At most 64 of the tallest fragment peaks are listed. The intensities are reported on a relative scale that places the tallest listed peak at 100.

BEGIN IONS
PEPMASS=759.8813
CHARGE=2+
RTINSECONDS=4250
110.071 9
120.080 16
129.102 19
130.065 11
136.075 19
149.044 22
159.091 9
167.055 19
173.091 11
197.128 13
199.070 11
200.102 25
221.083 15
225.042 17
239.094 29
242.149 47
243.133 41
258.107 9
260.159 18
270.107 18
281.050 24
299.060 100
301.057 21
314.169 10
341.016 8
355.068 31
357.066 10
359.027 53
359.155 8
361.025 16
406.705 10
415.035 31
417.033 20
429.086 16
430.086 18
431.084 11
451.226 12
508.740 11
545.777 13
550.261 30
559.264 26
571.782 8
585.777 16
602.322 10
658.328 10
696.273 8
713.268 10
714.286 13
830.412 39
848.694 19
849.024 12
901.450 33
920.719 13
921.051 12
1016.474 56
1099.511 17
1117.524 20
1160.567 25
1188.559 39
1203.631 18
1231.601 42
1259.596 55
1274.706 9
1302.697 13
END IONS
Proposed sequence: DLRSWTAADTAAQI - 99%
Theoretical neutral mass: 1517.7474 Da
Measured neutral mass: 1517.748 Da
Peak identities: 1016.474 [b9], 1259.596 [b12], 242.149 [y2-H2O], 1231.601 [a12], 243.133 [y2-NH3], 1188.559 [b11], 830.412 [b7], 901.450 [b8], 550.261 [b10-H2O(2+)], 559.264 [b10(2+)], 1160.567 [a11], 1117.524 [b10], 260.159 [y2], 1099.511 [b10-H2O], 585.777 [b11-H2O(2+)], 451.226 [b8(2+)], 508.740 [b9(2+)], 406.705 [b7-H2O(2+)], 658.328 [b5], 314.169 [y3-NH3], 258.107 [AAD internal], 159.091 [imm(W)], 359.155 [TAAD internal]

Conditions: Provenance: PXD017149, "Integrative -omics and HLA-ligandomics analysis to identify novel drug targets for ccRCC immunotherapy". The biological source of the sample is Homo sapiens. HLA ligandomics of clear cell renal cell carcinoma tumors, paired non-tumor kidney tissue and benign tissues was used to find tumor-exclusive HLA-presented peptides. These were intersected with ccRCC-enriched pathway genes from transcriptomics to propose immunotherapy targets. Sample details: material: tumor tissue; clinical group: clear cell renal cell carcinoma; extract: HLA class II peptides (Tü39 and L243 immunoprecipitation). No protease digestion was performed before the peptides were measured. MS2 spectra: HCD, acquired on LTQ Orbitrap.